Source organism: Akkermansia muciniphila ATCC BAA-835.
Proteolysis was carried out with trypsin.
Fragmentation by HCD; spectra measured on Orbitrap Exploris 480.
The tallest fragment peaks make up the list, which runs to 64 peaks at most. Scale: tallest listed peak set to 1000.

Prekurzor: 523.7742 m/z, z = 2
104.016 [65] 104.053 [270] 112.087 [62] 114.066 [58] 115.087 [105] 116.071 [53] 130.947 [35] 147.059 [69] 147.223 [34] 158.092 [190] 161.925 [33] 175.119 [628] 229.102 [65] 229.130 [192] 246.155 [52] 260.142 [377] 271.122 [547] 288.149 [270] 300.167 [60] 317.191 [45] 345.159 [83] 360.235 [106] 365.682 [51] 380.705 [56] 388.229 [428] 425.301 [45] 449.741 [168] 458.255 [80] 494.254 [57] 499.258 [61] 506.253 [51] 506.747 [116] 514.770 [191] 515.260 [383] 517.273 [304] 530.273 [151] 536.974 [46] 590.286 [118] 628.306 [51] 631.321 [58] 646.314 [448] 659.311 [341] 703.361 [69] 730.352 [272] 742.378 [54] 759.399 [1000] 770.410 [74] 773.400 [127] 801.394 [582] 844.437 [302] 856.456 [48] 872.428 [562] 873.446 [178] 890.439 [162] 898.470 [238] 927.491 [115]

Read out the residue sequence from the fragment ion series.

Precursor record: m/z 523.7742 | charge 2+ | neutral mass 1045.534 Da.

y-ion ladder, read starting at the C-terminus, from H2O plus a proton (19.018):
y1 175.119: +156.101 = R
y2 246.155: +71.036 = A
y3 317.191: +71.036 = A
y4 388.229: +71.038 = A
y5 517.273: +129.044 = E
y6 646.314: +129.041 = E
y7 759.399: +113.085 = L/I
Final y -> MH+: 287.14 = a gap that fits M + R, or T + W (order open)

b series, read from the N-terminus, beginning at a proton (1.007):
b2 288.149: +287.142 = a gap that fits M + R, or T + W (order open)
b4 530.273: +242.124 = a gap that fits E + L/I, or K + N (order open)
b5 659.311: +129.038 = E
b6 730.352: +71.041 = A
b7 801.394: +71.042 = A
b8 872.428: +71.034 = A
From the last b ion to the whole peptide (MH+, less water): 156.10 = R

So far the sequence reads <gap 287.142>LEEAAAR, with masses in place of the unread parts. I and L are not distinguished.

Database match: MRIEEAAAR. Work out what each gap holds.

287.142 Da is MR, whose residues add up to 287.142.
Peptide mass: 1045.534 Da (calculated).

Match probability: 99%
Fragment assignments: imm M = 104.053; imm R-NH3 = 112.087; y1-NH3 = 158.092; y1 = 175.119; y2-NH3 = 229.130; y2 = 246.155; b2-NH3 = 271.122; b2 = 288.149; y3-NH3 = 300.167; y3 = 317.191; b6^2 = 365.682; y4 = 388.229; y8-NH3^2 = 449.741; y8^2 = 458.255; y5-H2O = 499.258; p-H2O^2 = 514.770; p-NH3^2 = 515.260; y5 = 517.273; b4 = 530.273; y6-H2O = 628.306; a5 = 631.321; y6 = 646.314; b5 = 659.311; b6 = 730.352; y7-NH3 = 742.378; y7 = 759.399; a7 = 773.400; b7 = 801.394; a8 = 844.437; b8 = 872.428; y8-NH3 = 898.470